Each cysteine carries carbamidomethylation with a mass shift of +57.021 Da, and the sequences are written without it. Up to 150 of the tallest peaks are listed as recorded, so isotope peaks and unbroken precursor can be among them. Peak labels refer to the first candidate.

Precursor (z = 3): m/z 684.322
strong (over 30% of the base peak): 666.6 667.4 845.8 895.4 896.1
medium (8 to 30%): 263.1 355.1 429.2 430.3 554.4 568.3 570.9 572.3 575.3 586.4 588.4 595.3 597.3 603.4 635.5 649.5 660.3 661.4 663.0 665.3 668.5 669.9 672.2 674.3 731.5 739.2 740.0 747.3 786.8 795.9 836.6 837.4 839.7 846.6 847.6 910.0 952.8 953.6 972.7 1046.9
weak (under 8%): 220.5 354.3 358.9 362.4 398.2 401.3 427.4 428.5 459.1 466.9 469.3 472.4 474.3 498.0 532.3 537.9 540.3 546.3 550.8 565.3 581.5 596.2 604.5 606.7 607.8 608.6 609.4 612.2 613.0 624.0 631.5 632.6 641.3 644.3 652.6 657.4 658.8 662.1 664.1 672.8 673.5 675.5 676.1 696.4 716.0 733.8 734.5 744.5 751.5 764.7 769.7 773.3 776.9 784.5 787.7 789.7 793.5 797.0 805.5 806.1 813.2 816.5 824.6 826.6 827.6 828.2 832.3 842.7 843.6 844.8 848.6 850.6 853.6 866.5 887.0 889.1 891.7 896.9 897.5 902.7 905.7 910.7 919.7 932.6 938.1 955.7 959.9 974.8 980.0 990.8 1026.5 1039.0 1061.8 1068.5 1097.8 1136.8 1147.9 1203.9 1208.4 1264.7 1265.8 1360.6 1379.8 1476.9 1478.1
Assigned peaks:
- 263.1: y2+ +DE
- 575.3: y5+ +NVV
- 674.3: y6+ +V
- 586.4: b5+
- 739.2: b13++
- 795.9: b14++ +N
- 845.8: b15++ +V
- 895.4: b16++ +V
- 952.8: b17++ +D
- 786.8: b14-H2O++
- 836.6: b15-H2O++
- 568.3: b10++ or b5-H2O+
- 675.5: y6+ M+1
Sequence: EDNNLSAVEYELVNVVDE, 0.90
Modifications: none; Calculated monoisotopic mass: 2049.9379 Da; Share of listed intensity explained: 26%; Cleavages seen: 7 of 17; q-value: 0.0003; Protein match: Single-stranded DNA binding protein Ssb-like OB fold domain-containing protein (SELMODRAFT_271333, D8S5Z5); Precursor neutral mass: 2049.944 Da; Stretches of unproven order: E1-L5, S6-L12

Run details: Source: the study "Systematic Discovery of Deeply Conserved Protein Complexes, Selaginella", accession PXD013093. In terms of species, the sample is from Selaginella moellendorffii. Sample conditions: run type: fraction series; material: green tissue; extract: native protein extract, size exclusion chromatography; fraction: SEC fraction 30. Digestion protease: trypsin. Instrument of acquisition: Orbitrap Fusion Lumos. Fragment masses are of low resolution, good to about 0.5 m/z.